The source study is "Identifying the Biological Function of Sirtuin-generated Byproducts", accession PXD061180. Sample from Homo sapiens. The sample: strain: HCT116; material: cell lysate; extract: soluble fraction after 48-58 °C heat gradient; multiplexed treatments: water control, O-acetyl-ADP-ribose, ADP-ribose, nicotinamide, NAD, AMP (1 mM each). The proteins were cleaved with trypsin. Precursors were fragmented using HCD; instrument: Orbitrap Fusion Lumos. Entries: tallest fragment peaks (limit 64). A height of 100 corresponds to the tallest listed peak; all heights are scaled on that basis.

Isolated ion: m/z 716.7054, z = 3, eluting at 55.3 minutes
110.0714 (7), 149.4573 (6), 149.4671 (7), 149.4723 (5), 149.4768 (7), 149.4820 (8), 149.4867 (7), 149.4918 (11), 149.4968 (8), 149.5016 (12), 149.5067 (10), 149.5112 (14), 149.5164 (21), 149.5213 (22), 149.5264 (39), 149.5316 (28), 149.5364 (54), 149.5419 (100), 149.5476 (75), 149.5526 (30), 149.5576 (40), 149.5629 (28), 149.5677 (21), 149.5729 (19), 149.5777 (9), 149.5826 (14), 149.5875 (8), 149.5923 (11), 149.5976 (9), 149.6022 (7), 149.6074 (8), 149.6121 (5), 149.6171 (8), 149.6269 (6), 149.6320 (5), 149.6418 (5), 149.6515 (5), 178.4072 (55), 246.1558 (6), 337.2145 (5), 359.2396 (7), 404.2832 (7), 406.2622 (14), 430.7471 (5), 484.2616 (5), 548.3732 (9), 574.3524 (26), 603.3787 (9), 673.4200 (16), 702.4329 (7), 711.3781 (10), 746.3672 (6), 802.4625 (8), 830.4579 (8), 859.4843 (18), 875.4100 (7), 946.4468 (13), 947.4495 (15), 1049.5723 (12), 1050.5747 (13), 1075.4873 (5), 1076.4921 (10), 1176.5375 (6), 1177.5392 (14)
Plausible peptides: {"[TMTpro]-TPAVEGLTEAEEEELRA": 0.90}
PTMs: a TMTpro tag on the N-terminus
Chemical formula: C85[13C]7H151N21[15N]2O35
Calculated monoisotopic mass: 2147.0918 Da
Share of listed intensity explained: 15%
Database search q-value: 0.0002
Protein: Tumor protein D54 (TPD52L2, O43399)
Location: 35-51
Specificity: one end was not made by the enzyme
Order not shown by the fragments: P2-A3, R16-A17
Identified fragments: y2 (246.1558) | y3 (359.2396) | y6 (746.3672) | y7 (875.4100) | y8 (946.4468) | y9 (1075.4873) | y10 (1176.5375) | b1 (406.2622) | b3 (574.3524) | b4 (673.4200) | b5 (802.4625) | b6 (859.4843) | y8 M+1 (947.4495)